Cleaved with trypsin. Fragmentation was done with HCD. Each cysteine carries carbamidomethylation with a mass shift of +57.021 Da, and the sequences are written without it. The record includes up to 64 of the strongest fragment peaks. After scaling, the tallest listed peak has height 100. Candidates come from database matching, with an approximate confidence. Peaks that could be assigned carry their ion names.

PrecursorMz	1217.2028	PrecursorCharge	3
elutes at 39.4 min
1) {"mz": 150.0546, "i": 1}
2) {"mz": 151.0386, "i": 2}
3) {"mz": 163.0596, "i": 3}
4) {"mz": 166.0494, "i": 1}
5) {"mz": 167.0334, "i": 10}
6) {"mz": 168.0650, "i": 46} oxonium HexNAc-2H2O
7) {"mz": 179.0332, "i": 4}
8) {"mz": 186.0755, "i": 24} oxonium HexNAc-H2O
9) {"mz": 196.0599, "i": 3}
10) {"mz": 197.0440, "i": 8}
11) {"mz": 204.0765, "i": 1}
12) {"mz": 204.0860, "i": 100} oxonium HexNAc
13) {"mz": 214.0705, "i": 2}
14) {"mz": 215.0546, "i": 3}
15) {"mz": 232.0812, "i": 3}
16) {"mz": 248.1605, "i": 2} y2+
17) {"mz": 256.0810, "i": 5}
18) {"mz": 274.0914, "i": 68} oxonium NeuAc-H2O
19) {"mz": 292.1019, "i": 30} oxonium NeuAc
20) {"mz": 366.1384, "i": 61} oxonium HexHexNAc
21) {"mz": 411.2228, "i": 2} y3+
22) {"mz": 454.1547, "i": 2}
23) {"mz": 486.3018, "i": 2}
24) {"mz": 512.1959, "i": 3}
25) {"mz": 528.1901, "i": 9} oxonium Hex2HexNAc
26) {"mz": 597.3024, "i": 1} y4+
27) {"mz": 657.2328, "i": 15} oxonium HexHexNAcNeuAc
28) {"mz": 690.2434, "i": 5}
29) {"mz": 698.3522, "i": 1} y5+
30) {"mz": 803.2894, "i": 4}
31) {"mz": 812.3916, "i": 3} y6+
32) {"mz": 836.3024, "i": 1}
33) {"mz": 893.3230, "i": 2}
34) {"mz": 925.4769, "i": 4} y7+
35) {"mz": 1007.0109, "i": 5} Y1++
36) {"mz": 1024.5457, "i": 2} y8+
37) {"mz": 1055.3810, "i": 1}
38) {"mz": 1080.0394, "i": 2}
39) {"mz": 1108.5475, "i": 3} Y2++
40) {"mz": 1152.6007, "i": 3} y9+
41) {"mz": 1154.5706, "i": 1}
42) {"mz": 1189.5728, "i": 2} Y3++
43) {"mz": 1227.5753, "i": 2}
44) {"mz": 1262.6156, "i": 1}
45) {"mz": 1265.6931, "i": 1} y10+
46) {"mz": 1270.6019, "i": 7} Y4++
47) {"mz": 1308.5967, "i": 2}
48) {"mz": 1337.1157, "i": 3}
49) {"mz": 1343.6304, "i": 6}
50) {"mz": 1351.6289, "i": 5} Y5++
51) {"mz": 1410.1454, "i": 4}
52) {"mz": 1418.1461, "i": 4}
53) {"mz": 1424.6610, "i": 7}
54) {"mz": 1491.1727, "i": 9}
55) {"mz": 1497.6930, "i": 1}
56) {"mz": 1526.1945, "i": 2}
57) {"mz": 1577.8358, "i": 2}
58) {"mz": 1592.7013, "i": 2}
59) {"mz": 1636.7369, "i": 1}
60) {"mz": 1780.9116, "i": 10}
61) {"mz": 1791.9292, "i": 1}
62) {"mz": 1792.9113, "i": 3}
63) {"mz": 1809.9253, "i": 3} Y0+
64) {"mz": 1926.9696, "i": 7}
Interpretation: LNDTTLQVLNTWYTK plus an N-glycan near 1840 Da; its composition is open, probability 90%